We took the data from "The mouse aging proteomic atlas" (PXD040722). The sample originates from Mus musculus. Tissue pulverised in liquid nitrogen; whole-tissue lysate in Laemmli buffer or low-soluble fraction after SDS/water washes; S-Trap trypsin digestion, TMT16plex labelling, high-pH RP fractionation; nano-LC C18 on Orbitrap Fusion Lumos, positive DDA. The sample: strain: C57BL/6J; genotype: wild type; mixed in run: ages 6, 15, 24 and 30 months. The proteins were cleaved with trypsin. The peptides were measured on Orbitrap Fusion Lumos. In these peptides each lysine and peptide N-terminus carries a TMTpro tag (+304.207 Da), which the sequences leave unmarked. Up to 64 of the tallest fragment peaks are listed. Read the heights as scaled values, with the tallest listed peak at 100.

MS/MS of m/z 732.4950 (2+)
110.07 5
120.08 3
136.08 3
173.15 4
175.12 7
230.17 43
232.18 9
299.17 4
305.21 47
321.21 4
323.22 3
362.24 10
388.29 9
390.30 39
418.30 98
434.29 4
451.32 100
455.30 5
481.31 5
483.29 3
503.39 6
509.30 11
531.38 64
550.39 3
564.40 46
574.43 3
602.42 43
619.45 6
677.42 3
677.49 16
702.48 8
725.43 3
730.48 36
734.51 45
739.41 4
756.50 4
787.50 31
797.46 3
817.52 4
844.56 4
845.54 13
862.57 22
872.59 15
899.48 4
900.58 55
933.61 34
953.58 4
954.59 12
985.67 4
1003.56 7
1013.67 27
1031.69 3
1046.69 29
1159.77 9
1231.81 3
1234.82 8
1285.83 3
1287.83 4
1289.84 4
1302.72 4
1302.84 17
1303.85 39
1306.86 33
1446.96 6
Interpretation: LLAQGLIK
P(correct): 0.95
Other candidates: IIAQGLLK, 0.05
I/L variants: identical fragment masses.
Elemental formula: C56[13C]14H124N12[15N]4O16
Calculated monoisotopic mass: 1462.9732 Da
Explained intensity: 71%
Observed mass: 1462.975 Da
Peaks accounted for (best match):
110.07 5 unknown
120.08 3 unknown
136.08 3 unknown
173.15 4 unknown
175.12 7 unknown
230.17 43 unknown
232.18 9 unknown
299.17 4 internal QGL
305.21 47 intact tag
321.21 4 unknown
323.22 3 unknown
362.24 10 unknown
388.29 9 unknown
390.30 39 a1
418.30 98 b1
434.29 4 y1-NH3
451.32 100 y1
455.30 5 unknown
481.31 5 unknown
483.29 3 unknown
503.39 6 a2
509.30 11 unknown
531.38 64 b2
550.39 3 unknown
564.40 46 y2
574.43 3 a3
602.42 43 b3
619.45 6 unknown
677.42 3 unknown
677.49 16 y3
702.48 8 a4
725.43 3 unknown
730.48 36 b4
734.51 45 y4
739.41 4 unknown
756.50 4 unknown
787.50 31 b5
797.46 3 unknown
817.52 4 unknown
844.56 4 unknown
845.54 13 y5-NH3
862.57 22 y5
872.59 15 a6
899.48 4 unknown
900.58 55 b6
933.61 34 y6
953.58 4 unknown
954.59 12 unknown
985.67 4 a7
1003.56 7 unknown
1013.67 27 b7
1031.69 3 unknown
1046.69 29 y7
1159.77 9 unknown
1231.81 3 unknown
1234.82 8 unknown
1285.83 3 unknown
1287.83 4 unknown
1289.84 4 unknown
1302.72 4 unknown
1302.84 17 unknown
1303.85 39 unknown
1306.86 33 unknown
1446.96 6 unknown